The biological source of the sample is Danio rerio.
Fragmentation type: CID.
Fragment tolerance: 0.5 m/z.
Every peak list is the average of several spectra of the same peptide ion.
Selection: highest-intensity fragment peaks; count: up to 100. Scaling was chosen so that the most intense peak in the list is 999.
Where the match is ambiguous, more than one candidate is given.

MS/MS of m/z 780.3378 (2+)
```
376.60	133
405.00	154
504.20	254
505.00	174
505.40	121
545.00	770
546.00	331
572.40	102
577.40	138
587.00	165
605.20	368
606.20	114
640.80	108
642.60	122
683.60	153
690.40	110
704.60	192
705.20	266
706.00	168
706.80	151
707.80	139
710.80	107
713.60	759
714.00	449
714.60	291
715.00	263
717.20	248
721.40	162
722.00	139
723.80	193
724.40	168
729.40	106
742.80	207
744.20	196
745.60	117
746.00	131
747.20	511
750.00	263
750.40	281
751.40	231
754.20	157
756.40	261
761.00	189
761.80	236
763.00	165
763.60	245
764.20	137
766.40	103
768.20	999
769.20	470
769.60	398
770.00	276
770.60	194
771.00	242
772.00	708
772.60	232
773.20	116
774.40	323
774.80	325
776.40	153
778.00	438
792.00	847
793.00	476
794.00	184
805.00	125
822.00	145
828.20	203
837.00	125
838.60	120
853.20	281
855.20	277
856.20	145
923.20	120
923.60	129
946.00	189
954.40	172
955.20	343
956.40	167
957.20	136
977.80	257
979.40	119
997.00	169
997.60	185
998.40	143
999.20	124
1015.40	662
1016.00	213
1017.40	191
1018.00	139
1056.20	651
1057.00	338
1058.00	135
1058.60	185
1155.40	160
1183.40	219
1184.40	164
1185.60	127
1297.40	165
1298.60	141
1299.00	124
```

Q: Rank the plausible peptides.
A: YLQVTYSC(cam)PANED (99%)

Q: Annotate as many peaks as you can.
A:
* 768.20 = b6
* 792.00 = y7
* 545.00 = y5
* 772.00 = parent-NH3 2+
* 1015.40 = b8
* 1056.20 = y9
* 793.00 = y7 iso1
* 769.20 = b6 iso1
* 605.20 = b5
* 955.20 = y8
* 1057.00 = y9 iso1
* 546.00 = y5 iso1
* 855.20 = b7
* 705.20 = y6
* 504.20 = b4
* 1183.40 = b10
* 1297.40 = b11
* 1184.40 = b10 iso1
* 1155.40 = y10 or a10
* 405.00 = b3
* 856.20 = b7 iso1
* 1298.60 = b11 iso1
* 606.20 = b5 iso1

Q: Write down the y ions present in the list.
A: y5, y6, y7, y8 and y9.

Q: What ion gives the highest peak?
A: The peak at m/z 768.20 is the ion b6, which here means the first 6 residues (YLQVTY), charge 1+.

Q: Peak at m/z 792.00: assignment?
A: m/z 792.00 is due to y7, that is, the last 7 residues (SCPANED), charge 1+.